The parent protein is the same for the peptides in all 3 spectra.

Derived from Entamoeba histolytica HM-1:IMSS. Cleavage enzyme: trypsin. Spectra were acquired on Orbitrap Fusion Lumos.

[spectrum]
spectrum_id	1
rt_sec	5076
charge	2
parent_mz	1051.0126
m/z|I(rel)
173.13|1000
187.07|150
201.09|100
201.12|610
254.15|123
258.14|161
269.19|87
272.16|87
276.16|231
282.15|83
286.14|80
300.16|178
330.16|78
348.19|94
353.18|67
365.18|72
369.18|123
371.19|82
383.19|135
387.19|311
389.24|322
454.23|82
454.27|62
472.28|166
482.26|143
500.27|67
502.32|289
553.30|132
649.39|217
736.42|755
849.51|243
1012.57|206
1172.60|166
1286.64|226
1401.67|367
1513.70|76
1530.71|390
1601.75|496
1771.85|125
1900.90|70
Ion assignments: 276.16 -> y2 +EK; 389.24 -> y3 +L; 502.32 -> y4 +L; 649.39 -> y5 +F; 736.42 -> y6 +S; 849.51 -> y7 +I; 1012.57 -> y8 +Y; 1172.60 -> y9 +C[+57.0215]; 1286.64 -> y10 +N; 1401.67 -> y11 +D; 1530.71 -> y12 +E; 1601.75 -> y13 +A; 1771.85 -> y15 +GL; 1900.90 -> y16 +E; 201.12 -> b2 +TV; 330.16 -> b3 +E; 387.19 -> b4 +G; 500.27 -> b5 +L; 258.14 -> y2-18; 1513.70 -> y12-17; 369.18 -> b4-18; 482.26 -> b5-18; 553.30 -> b6-18; 173.13 -> a2; 472.28 -> a5; 187.07 -> internal EG; 201.09 -> internal AE; 282.15 -> internal EGL-18; 286.14 -> internal VEG; 300.16 -> internal EGL; 348.19 -> internal ISF; 371.19 -> internal EGLA
Rank 1: TVEGLAEDNC[+57.0215]YISFLLEK
Estimated probability: 99%

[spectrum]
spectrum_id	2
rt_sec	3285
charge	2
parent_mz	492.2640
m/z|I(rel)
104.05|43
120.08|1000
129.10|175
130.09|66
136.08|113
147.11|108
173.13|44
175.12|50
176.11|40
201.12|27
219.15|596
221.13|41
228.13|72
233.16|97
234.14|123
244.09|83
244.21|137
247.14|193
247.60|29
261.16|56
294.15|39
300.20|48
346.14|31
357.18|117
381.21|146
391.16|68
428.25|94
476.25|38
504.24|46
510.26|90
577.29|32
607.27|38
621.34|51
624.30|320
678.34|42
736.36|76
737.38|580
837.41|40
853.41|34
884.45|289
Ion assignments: 147.11 -> y1 +K; 234.14 -> y2 +S; 381.21 -> y3 +F; 510.26 -> y4 +E; 624.30 -> y5 +N; 737.38 -> y6 +I; 884.45 -> y7 +F; 247.14 -> b2 +VF; 837.41 -> b7; 129.10 -> y1-18; 130.09 -> y1-17; 607.27 -> y5-17; 219.15 -> a2; 228.13 -> internal IN; 233.16 -> internal FI-28; 244.09 -> internal NE; 261.16 -> internal FI; 357.18 -> internal INE; 391.16 -> internal NEF; 504.24 -> internal FINE; 120.08 -> imm(F)
Rank 1: VFINEFSK
Estimated probability: 99%

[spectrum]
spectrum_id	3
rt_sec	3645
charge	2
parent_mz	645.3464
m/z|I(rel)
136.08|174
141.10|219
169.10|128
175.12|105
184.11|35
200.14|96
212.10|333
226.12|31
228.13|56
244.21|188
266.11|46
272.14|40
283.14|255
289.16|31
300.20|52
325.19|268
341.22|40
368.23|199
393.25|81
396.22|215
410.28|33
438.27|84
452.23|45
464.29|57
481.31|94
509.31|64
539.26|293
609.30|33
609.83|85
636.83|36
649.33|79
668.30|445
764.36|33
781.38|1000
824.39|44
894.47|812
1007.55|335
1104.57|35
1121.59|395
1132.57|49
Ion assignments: 175.12 -> y1 +R; 289.16 -> y2 +N; 452.23 -> y3 +Y; 539.26 -> y4 +S; 668.30 -> y5 +E; 781.38 -> y6 +L; 894.47 -> y7 +L; 1007.55 -> y8 +L; 1121.59 -> y9 +N; 609.83 -> y10(2+) +P; 169.10 -> b2 +AP; 283.14 -> b3 +N; 396.22 -> b4 +L; 509.31 -> b5 +L; 272.14 -> y2-17; 764.36 -> y6-17; 1104.57 -> y9-17; 266.11 -> b3-17; 141.10 -> a2; 368.23 -> a4; 481.31 -> a5; 636.83 -> p-17(2+); 184.11 -> internal PN-28; 200.14 -> internal NL-28; 212.10 -> internal PN; 228.13 -> internal NL; 325.19 -> internal PNL; 341.22 -> internal NLL; 438.27 -> internal PNLL; 136.08 -> imm(Y)
Rank 1: APNLLLESYNR
Estimated probability: 99%

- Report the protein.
  Arp2/3 complex 34 kDa subunit (EHI_091250, C4M782).

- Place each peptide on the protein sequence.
  APNLLLESYNR (2-12), VFINEFSK (178-185), TVEGLAEDNCYISFLLEK (209-226).

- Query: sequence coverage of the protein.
  Coverage by residue: 37 of 293 (13%).